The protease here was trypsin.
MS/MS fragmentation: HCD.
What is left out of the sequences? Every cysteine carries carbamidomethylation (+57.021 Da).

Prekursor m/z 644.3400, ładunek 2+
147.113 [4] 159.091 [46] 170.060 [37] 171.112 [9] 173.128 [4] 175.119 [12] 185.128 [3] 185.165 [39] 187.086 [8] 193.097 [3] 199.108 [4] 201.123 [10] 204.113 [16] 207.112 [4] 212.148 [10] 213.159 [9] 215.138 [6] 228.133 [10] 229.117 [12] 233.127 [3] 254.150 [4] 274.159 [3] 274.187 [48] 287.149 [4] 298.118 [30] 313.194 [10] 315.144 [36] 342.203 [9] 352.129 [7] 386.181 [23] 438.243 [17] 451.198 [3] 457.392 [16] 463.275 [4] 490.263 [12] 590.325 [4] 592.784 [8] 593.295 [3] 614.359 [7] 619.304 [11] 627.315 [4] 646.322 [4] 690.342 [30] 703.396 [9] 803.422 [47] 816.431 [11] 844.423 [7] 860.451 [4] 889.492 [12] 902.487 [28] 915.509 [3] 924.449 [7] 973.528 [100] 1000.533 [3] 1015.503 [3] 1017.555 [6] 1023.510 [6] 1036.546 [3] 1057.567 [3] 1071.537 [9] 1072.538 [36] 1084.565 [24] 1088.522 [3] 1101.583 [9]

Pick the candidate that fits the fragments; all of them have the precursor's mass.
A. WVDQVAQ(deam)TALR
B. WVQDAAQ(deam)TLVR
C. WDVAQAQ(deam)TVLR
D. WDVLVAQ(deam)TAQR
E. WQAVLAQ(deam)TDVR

The peptide is WQAVLAQ(deam)TDVR (E). How many b and y ions does each candidate match? 2 for A, 3 for B, 2 for C, 2 for D and 11 for E.

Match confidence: high, 99%
Labelled peaks:
159.09 immonium W
171.11 int(AV)
175.12 y1
185.13 int(LA)
185.17 int(VL-CO)
213.16 int(VL)
274.19 y2
287.15 a2
298.12 b2-NH3
315.14 b2
386.18 b3
490.26 y4
619.30 y5
690.34 y6
803.42 y7
902.49 y8
973.53 y9
1084.57 y10-NH3
1101.58 y10